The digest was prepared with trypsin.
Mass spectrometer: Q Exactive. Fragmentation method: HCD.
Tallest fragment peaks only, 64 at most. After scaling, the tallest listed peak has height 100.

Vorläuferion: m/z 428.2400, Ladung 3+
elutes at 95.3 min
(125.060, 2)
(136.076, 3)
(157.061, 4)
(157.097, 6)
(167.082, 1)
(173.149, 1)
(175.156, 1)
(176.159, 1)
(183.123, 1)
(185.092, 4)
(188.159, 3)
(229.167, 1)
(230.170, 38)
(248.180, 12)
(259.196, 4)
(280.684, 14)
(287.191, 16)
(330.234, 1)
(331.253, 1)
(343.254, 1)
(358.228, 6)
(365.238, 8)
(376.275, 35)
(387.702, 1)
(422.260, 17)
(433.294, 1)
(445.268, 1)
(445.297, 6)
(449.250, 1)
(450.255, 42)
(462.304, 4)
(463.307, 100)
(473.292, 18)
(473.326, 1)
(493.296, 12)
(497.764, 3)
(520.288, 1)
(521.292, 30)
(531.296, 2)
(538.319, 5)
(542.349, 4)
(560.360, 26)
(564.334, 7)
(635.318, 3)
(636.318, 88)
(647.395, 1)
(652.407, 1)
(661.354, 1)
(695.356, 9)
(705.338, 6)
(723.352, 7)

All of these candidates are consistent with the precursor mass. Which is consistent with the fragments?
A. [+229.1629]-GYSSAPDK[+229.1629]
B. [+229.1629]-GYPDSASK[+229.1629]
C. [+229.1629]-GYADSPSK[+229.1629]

C, peptide [+229.1629]-GYADSPSK[+229.1629].

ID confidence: very high
Ions assigned: 463.31 -> y2 | 636.32 -> b4 | 450.26 -> b2 | 230.17 -> whole tag | 376.28 -> y1 | 521.29 -> b3 | 560.36 -> y3 | 422.26 -> a2 | 287.19 -> b1 | 280.68 -> y3 2+ | 493.30 -> a3 | 695.36 -> a5 | 723.35 -> b5 | 157.10 -> internal-SP-CO | 445.30 -> y2-H2O | 705.34 -> b5-H2O | 542.35 -> y3-H2O | 185.09 -> internal-SP | 259.20 -> a1 | 136.08 -> immonium Y | 167.08 -> internal-SP-H2O | 647.40 -> y4